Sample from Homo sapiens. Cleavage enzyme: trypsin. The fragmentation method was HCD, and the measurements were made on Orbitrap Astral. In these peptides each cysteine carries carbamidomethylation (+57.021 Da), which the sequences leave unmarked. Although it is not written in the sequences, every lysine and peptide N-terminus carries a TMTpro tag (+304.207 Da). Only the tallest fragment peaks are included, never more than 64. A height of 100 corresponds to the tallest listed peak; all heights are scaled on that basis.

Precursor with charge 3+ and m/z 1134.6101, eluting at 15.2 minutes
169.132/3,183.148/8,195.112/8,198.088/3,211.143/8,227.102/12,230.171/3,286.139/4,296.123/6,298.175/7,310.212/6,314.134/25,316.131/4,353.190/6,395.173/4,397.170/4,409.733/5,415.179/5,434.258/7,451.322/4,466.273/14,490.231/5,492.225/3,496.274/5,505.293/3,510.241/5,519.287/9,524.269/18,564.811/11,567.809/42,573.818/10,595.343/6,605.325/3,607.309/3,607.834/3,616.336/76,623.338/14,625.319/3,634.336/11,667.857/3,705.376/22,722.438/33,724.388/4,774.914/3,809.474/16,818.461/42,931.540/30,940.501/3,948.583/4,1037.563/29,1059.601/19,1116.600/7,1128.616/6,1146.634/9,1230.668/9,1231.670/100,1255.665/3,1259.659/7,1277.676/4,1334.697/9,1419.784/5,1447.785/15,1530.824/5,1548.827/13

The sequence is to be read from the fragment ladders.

With a charge of 3+, the precursor at m/z 1134.6101 amounts to 3400.808 Da as a neutral molecule.

y-ion series, C-terminus onward, starting at 19.018 (water plus a proton):
y1 451.322: +432.304 = K(+304.21)
y(n) 722.438: +271.116 = possibly D + R (order not shown)
y(n) 809.474: +87.036 = S
y(n) 940.501: +131.027 = M
y(n) 1037.563: +97.062 = P
y(n) 1231.670: +194.107 = maybe P + P
From the last y ion to the whole peptide (MH+): 2170.15 = a gap (residues unknown)

Here is the b series, read from the N-terminus and starting from a proton (1.007):
b1 434.258: +433.251 = E with the terminal +304.21
b2 505.293: +71.035 = A
b3 634.336: +129.043 = E
b4 705.376: +71.040 = A
b5 818.461: +113.085 = L/I
b6 931.540: +113.079 = L/I
b7 1059.601: +128.061 = Q
b8 1146.634: +87.033 = S
b9 1277.676: +131.042 = M
b10 1334.697: +57.021 = G
b11 1447.785: +113.088 = L/I
b12 1548.827: +101.042 = T

Across the two ladders, b 1548.827 to the complement of y 1231.670: 622.33 = a gap (residues unknown)

The steps fix EAEALLQSMGLT<gap 622.33><gap 194.107>PMS<gap 271.116>K, where a mass stands for residues that they leave open. Leu and Ile weigh the same, so both are written L.

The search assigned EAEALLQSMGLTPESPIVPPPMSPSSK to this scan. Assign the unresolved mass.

Gap 622.33 -> PESPIV (622.333)
Gap 194.107 -> PP (194.106)
Gap 271.116 -> PSS (271.117)
Calculated mass 3400.812 Da; observed 3400.808 Da.

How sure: confident
Peaks accounted for: 451.322 is y1 | 722.438 is y4 | 809.474 is y5 | 940.501 is y6 | 1037.563 is y7 | 519.287 is y7(2+) | 567.809 is y8(2+) | 1231.670 is y9 | 616.336 is y9(2+) | 434.258 is b1 | 505.293 is b2 | 634.336 is b3 | 705.376 is b4 | 818.461 is b5 | 931.540 is b6 | 1059.601 is b7 | 1146.634 is b8 | 1277.676 is b9 | 1334.697 is b10 | 1447.785 is b11 | 1548.827 is b12 | 1116.600 is y8-18 | 1259.659 is b9-18 | 1530.824 is b12-18 | 1419.784 is a11 | 183.148 is PI-28 internal | 195.112 is PP internal | 211.143 is PI internal | 227.102 is PE internal | 296.123 is PES-18 internal | 298.175 is SPI internal | 310.212 is PIV internal | 314.134 is PES internal | 316.131 is PMS internal | 510.241 is PPPMS internal | 524.269 is PESPI internal | 623.338 is PESPIV internal